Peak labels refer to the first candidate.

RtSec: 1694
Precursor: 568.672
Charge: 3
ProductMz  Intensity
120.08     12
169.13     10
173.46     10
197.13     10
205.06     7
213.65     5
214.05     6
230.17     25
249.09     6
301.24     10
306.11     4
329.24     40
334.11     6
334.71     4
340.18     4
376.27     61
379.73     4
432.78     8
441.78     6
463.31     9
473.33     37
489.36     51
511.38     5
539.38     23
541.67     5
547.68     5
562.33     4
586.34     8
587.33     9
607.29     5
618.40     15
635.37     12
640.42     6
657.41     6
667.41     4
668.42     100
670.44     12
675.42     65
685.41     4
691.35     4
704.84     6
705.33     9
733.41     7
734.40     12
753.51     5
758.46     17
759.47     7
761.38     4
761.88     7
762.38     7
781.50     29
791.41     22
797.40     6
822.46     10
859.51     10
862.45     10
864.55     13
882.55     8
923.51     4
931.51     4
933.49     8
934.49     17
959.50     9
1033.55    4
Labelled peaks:
- y1 +K(tmt), 376.27
- y2 +L, 489.36
- y3 +E, 618.40
- y4 +G, 675.42
- y5 +M(ox), 822.46
- y6 +T, 923.51
- b1 +(tmt)-V, 329.24
- b3 +PI, 539.38
- b4 +E, 668.42
- b5 +I, 781.50
- b6 +T, 882.55
- y5-CH4SO, 758.46
- y6-CH4SO, 859.51
- a1, 301.24
- a3, 511.38
- a4, 640.42
- int(M(ox)G), 205.06
- int(TM(ox)), 249.09
- int(TM(ox)G), 306.11
- int(M(ox)GE), 334.11
- int(PIE), 340.18
- cleaved tag, 230.17
Candidate sequences: {"(tmt)-VPIEITM(ox)GELK(tmt)": "firm"}
Molecular formula: C71[13C]8H136N14[15N]2O22S | Theoretical neutral mass: 1702.9945 Da | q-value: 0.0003 | Order taken from the database: P2-I3

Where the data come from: The sample was prepared from Arabidopsis thaliana. Experimental condition: material: seedling. Digest: trypsin. The instrument was Q Exactive, and the fragmentation method was HCD.